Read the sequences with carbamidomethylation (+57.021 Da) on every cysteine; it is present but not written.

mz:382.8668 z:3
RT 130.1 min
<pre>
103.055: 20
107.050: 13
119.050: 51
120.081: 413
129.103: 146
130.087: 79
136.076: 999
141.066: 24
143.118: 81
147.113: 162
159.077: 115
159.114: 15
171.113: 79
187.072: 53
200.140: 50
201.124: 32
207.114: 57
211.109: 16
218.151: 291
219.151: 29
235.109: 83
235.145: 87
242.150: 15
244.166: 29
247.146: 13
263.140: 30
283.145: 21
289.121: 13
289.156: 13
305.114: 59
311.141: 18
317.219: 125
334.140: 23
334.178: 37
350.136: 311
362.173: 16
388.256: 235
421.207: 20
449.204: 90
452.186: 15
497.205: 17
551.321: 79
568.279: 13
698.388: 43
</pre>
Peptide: DAYVFYAVAK - confident, 99%
Molecular formula: C56H79N11O15; Calculated monoisotopic mass: 1145.5757 Da; Bonds covered: 8 of 9; From protein: Cadherin-17 (CDH17, Q12864); Position in protein: 304-313; Organism: Homo sapiens
Explained peaks: 147.113 -> y(1); 218.151 -> y(2); 317.219 -> y(3); 159.114 -> y(3)++; 388.256 -> y(4); 551.321 -> y(5); 698.388 -> y(6); 187.072 -> b(2); 350.136 -> b(3); 449.204 -> b(4); 129.103 -> y(1)-H2O; 130.087 -> y(1)-NH3; 200.140 -> y(2)-H2O; 201.124 -> y(2)-NH3; 159.077 -> a(2); 421.207 -> a(4); 143.118 -> int AV-CO; 171.113 -> int AV; 207.114 -> int AY-CO; 219.151 -> int VF-CO; 235.109 -> int AY; 235.145 -> int YV-CO; 242.150 -> int AVA; 247.146 -> int VF; 263.140 -> int YV; 283.145 -> int FY-CO; 311.141 -> int FY; 334.178 -> int AYV; 120.081 -> imm. F; 136.076 -> imm. Y

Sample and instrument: Organism: Homo sapiens. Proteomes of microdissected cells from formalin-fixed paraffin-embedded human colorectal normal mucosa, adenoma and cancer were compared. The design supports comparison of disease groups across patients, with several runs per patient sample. The sample: material: colorectal tissue, microdissected cells (FFPE); clinical group: adenoma. Proteolytic enzyme: trypsin. MS/MS fragmentation: HCD.